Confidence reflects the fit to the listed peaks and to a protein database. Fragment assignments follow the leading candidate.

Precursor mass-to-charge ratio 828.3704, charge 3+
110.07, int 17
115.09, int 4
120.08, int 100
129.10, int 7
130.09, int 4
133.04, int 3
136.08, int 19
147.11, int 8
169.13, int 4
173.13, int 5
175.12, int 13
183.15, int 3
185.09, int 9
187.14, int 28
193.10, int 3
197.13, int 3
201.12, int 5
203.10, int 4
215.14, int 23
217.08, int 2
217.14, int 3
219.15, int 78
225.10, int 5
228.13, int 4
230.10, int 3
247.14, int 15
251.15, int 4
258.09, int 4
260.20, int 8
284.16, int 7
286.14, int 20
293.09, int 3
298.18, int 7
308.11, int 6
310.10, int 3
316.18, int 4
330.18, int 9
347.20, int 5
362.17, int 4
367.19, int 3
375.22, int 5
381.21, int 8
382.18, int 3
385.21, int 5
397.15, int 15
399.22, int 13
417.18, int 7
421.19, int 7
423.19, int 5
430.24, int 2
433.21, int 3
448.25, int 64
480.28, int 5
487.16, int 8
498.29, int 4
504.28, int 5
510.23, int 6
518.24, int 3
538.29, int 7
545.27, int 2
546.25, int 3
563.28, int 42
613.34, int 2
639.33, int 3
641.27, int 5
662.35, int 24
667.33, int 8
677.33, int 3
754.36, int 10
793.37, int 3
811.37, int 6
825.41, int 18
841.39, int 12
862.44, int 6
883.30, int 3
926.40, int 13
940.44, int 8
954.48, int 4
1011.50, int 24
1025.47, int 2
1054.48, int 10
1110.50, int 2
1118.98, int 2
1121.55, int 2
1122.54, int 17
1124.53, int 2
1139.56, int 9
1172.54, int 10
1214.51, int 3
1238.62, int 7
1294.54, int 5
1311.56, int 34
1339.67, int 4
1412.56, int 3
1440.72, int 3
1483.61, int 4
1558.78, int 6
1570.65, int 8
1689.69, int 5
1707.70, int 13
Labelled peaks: 175.12 is y1 +R; 347.20 is y3 +AT; 448.25 is y4 +T; 563.28 is y5 +N[Deamidated]; 662.35 is y6 +V; 825.41 is y7 +Y; 940.44 is y8 +D; 1054.48 is y9 +N; 1214.51 is y10 +C[Carbamidomethyl]; 1311.56 is y11 +P; 1483.61 is y13 +GD; 1570.65 is y14 +S; 1707.70 is y15 +H; 1118.98 is y20++; 247.14 is b2 +FV; 362.17 is b3 +D; 1172.54 is b11; 330.18 is y3-NH3; 430.24 is y4-H2O; 545.27 is y5-H2O; 546.25 is y5-NH3; 1294.54 is y11-NH3; 1689.69 is y15-H2O; 219.15 is a2; 217.08 is N[Deamidated]T internal; 225.10 is HS internal; 230.10 is PC[Carbamidomethyl]-CO internal; 251.15 is IH internal; 258.09 is PC[Carbamidomethyl] internal; 286.14 is DGL internal; 385.21 is VDGL internal; 397.15 is HSGD internal; 417.18 is DGLM internal; 487.16 is DPC[Carbamidomethyl]N internal; 110.07 is imm H; 120.08 is imm F; 133.04 is imm C(cam); 136.08 is imm Y
Match: FVDGLMIHSGDPC[Carbamidomethyl]NDYVN[Deamidated]TATR
Conf.: firm, 99%
Not ruled out: -
Molecular formula: C105H159N29O37S2
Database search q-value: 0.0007
Order not shown by the fragments: F1-V2, G4-I7, G10-D11, A20-T21

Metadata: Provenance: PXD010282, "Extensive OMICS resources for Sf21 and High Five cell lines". Species listed for the study: Spodoptera frugiperda and Trichoplusia ni. Sample conditions: strain: Sf21; material: cells; extract: tryptic peptides, high pH reversed-phase prefractionated; method: MaxQuant Andromeda peak list, HCD FTMS. Digestion of the proteins employed trypsin. Fragment peaks have been charge-reduced to 1+ wherever their charge could be determined.